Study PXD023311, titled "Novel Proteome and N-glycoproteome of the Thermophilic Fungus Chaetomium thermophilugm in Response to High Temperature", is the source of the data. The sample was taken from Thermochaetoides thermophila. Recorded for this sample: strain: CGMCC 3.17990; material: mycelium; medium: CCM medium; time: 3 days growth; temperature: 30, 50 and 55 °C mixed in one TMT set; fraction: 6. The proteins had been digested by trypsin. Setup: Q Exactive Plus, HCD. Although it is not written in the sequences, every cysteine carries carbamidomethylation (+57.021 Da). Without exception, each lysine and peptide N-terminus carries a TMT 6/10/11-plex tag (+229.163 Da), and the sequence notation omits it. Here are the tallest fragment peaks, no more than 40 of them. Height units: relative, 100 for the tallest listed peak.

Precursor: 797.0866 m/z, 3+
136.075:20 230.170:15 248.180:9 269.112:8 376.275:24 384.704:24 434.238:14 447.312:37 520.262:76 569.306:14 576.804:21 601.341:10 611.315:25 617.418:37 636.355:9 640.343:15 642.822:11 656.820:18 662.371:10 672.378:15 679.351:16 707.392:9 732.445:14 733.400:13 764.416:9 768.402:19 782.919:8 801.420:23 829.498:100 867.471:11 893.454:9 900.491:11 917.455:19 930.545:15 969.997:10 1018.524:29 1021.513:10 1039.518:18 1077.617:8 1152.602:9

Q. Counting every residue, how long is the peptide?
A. A total of 18 residues.

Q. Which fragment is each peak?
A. 376.275 (y1), 447.312 (y2), 617.418 (y4), 732.445 (y5), 829.498 (y6), 930.545 (y7), 1077.617 (y8), 569.306 (b3), 640.343 (b4), 768.402 (b5), 384.704 (b5^2+), 867.471 (b6), 434.238 (b6^2+), 1039.518 (b8), 520.262 (b8^2+), 1152.602 (b9), 576.804 (b9^2+), 656.820 (b10^2+), 1021.513 (b8-H2O), 230.170 (intact tag)

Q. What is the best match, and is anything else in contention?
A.
* AMHAQVGDLCFTPDGIAK (almost certain, 99%)

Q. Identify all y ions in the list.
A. y1, y2, y4, y5, y6, y7 and y8.

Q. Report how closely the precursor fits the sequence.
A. The calculated m/z is 797.0851, so the error is +1.8 ppm.

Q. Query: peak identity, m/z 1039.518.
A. That peak, m/z 1039.518, is b8: the first 8 residues (AMHAQVGD), charge 1+.